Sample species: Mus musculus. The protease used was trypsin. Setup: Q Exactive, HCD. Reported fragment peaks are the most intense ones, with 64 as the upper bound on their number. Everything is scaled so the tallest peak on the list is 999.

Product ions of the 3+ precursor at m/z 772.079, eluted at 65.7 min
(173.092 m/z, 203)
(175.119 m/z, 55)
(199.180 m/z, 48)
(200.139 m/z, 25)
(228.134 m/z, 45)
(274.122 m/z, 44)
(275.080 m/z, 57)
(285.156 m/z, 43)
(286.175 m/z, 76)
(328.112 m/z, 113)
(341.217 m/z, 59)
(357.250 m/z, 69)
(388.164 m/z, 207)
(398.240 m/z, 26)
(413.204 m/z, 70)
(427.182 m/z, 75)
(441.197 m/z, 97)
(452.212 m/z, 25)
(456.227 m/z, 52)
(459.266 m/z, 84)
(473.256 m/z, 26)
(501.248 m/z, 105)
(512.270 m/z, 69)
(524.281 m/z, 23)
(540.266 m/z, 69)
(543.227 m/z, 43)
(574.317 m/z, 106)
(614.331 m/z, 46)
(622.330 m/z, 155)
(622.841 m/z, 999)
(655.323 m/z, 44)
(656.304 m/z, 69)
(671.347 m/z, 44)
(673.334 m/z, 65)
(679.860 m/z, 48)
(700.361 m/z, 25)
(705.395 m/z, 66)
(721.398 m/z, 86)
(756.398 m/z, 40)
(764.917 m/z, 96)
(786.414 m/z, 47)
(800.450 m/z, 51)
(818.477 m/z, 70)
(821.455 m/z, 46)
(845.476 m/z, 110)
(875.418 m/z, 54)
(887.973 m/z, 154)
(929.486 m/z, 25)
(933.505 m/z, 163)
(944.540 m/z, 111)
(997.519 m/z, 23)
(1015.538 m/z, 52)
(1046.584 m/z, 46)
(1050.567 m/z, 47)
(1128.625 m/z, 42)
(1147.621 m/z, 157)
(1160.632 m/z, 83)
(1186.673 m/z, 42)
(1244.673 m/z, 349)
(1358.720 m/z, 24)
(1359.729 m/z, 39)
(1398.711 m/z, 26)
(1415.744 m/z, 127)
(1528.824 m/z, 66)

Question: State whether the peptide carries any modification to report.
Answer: Yes, as follows: carbamidomethylation on C4 and a diglycine remnant of ubiquitin on K14.

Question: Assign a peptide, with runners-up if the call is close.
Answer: TAIC[Carbamidomethyl]NLILGNPPSK[GG]VYGNIR
Estimated probability: 0.99
Next best: n/a

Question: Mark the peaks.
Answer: y1 175.119, y4 459.266, y5 622.330, y6 721.398, y8 1050.567, y9 1147.621, y9(2+) 574.317, y10 1244.673, y10(2+) 622.841, y11 1358.720, y11(2+) 679.860, y12 1415.744, y13 1528.824, y13(2+) 764.917, y14(2+) 821.455, b2 173.092, b3 286.175, b6 673.334, b7 786.414, y10-NH3(2+) 614.331, y11-NH3(2+) 671.347, y12-NH3 1398.711, y13-NH3(2+) 756.398, b5-NH3 543.227, b6-H2O 655.323, b6-NH3 656.304, int. NL-CO 200.139, int. NL 228.134, int. IC[Carbamidomethyl] 274.122, int. C[Carbamidomethyl]N 275.080, int. LGN 285.156, int. NLI 341.217, int. IC[Carbamidomethyl]N 388.164, int. ILGN 398.240, int. IC[Carbamidomethyl]NL 501.248, int. PPSK[GG] 524.281, y11+i 1359.729

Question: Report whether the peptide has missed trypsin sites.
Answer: Zero missed sites.

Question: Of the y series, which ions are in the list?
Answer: y1, y4, y5, y6, y8, y9, y10, y11, y12, y13 and y14.

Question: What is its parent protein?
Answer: RNA-binding protein PNO1 (Pno1, Q9CPS7), residues 219 to 238.